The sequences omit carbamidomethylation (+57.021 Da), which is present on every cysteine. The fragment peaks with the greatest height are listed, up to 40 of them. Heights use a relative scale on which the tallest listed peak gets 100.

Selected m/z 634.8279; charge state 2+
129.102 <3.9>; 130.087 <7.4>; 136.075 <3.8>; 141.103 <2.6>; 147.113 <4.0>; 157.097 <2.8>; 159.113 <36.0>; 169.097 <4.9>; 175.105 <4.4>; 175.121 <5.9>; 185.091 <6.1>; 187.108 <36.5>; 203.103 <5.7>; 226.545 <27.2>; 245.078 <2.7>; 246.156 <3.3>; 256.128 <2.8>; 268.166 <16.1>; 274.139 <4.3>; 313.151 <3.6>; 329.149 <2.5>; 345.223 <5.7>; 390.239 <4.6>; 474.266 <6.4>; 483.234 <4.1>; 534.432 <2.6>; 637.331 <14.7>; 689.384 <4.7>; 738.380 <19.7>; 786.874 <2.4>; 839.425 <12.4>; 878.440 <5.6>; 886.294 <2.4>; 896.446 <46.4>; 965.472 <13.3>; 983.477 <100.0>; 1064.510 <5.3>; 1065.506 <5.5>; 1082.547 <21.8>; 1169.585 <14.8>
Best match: VSVSGTTYEVAR [confident]
Modifications: none
Elemental formula: C54H89N15O20
Theoretical neutral mass: 1267.6408 Da
Error: +0.3 ppm
What each peak is:
mz,ion
136.075,Imm-Y
159.113,a2
169.097,b2-18
175.121,y1
185.091,internal TT-18
187.108,b2
203.103,internal TT
246.156,y2
256.128,internal SVS-18
268.166,b3-18
274.139,internal SVS
345.223,y3
474.266,y4
483.234,y9-18(2+)
637.331,y5
738.380,y6
839.425,y7
878.440,y8-18
896.446,y8
965.472,y9-18
983.477,y9
1082.547,y10
1169.585,y11

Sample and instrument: The sample was prepared from Fomitopsis pinicola. Proteins run briefly into SDS-PAGE, excised as a single band, trypsin digested; peptides analysed by LC-MS/MS on an Orbitrap (Q-Exactive HF / Exploris 480). The digestion used trypsin. Run on Orbitrap Exploris 480.